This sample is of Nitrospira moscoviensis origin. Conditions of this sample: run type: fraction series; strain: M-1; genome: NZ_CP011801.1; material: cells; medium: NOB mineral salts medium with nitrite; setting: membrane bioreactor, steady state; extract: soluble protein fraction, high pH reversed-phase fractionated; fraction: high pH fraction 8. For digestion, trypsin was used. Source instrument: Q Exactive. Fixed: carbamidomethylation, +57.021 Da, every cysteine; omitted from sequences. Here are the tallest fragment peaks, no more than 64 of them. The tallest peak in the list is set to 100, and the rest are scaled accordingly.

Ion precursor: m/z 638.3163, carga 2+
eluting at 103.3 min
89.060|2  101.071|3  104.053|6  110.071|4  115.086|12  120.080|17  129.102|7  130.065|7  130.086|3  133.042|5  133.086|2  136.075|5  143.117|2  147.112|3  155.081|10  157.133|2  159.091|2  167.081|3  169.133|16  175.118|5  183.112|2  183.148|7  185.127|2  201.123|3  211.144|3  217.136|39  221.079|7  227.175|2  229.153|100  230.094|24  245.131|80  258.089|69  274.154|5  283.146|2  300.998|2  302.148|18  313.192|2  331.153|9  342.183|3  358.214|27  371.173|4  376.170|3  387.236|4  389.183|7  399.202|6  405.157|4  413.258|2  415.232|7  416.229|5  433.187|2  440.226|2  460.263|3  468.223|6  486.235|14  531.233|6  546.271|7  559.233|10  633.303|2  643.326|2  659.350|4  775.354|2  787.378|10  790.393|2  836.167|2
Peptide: IMLMPGFPCPL (99%)
Elemental formula: C59H94N12O13S3 | Monoisotopic mass: 1274.6225 Da | Intensity explained: 74% | Backbone bonds with an ion: 7 of 10 | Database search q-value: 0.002 | Protein: Uncharacterized protein (NITMOv2_3627, A0A0K2GGQ6) | Taxon: Nitrospira moscoviensis | Neutral mass: 1274.618 Da | Peptide ends: one end was not made by the enzyme | Order not fixed by the main ion series: I1-M2, P5-G6, P10-L11
Labelled peaks:
* 104.053 = imm M
* 120.080 = imm F
* 133.042 = imm C(cam)
* 155.081 = internal PG
* 211.144 = y2-H2O
* 217.136 = a2
* 229.153 = y2
* 230.094 = internal PC-CO
* 245.131 = b2
* 258.089 = internal PC
* 302.148 = internal PGF
* 342.183 = internal LMP
* 358.214 = b3
* 371.173 = y3-H2O
* 376.170 = internal MLM
* 389.183 = y3
* 399.202 = internal LMPG
* 405.157 = internal FPC
* 433.187 = internal MPGF
* 468.223 = y4-H2O
* 486.235 = y4
* 559.233 = internal PGFPC
* 633.303 = y5
* 643.326 = b6
* 787.378 = y7
* 790.393 = b7